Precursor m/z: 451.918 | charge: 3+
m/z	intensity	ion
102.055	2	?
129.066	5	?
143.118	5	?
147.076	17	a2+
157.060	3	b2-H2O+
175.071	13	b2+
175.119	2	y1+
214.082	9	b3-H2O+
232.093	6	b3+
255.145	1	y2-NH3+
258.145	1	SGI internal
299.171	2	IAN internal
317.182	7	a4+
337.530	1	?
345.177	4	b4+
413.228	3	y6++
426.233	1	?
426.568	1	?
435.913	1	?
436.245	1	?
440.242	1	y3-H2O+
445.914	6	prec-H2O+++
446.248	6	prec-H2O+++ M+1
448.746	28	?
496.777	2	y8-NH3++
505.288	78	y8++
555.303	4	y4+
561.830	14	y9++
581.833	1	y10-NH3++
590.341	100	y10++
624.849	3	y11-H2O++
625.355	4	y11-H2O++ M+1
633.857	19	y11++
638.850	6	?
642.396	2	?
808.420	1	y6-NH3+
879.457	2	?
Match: SSGIIANRPWPR
ID confidence: secure, 99%
PTMs: none
Chemical formula: C60H96N20O16
Calculated monoisotopic mass: 1352.7313 Da
Bond coverage: 7 of 11
Order taken from the database: I5-A6, N7-R8, P9-P11

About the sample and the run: The sample: run type: standard. Fragmentation used: HCD. These are synthetic peptides, not a digest.